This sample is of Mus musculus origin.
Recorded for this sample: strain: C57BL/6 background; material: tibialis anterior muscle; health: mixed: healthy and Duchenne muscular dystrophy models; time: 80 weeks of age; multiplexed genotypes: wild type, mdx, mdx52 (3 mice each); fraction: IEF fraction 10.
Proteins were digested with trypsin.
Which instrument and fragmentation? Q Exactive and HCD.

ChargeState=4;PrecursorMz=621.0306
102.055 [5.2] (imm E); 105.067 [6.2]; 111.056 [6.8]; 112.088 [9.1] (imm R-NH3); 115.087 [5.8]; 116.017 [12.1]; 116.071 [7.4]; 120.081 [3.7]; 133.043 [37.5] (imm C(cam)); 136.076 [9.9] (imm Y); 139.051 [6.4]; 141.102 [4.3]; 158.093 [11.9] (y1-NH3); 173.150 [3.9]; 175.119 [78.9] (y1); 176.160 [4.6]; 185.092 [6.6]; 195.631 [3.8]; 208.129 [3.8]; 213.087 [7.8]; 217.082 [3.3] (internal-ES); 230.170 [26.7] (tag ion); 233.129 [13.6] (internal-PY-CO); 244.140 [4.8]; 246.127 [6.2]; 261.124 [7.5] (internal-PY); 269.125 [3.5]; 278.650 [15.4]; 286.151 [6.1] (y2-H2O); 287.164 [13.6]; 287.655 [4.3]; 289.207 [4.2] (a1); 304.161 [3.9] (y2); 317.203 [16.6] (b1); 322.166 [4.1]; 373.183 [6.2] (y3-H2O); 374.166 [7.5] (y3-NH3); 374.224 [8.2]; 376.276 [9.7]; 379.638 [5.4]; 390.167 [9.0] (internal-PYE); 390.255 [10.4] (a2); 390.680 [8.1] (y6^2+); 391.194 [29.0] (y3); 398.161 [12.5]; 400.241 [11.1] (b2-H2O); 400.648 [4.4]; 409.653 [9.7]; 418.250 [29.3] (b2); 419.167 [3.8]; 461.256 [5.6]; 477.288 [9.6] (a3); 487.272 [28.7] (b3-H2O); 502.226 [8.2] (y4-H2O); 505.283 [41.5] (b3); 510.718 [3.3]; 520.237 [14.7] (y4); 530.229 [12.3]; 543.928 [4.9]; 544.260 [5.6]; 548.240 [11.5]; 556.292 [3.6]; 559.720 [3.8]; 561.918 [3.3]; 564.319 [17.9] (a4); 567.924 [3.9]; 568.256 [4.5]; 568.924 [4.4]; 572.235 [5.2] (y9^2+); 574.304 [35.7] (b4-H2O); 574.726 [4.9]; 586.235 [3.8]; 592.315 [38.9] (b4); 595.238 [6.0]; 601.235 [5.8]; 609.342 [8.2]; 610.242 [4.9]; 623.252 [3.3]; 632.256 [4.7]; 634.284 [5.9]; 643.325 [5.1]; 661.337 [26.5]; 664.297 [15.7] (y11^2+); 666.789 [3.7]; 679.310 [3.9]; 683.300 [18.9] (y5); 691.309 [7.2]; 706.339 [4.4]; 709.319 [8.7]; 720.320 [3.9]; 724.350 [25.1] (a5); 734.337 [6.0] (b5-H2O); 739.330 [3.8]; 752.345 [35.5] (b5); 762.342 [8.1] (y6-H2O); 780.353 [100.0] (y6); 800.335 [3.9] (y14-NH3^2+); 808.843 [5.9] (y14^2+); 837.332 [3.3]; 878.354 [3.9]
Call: [TMT6plex]-STSSC[Carbamidomethyl]ISSDALLPDPYESER plus a calcium ion in place of two protons (+37.947 Da), site not determined [90%]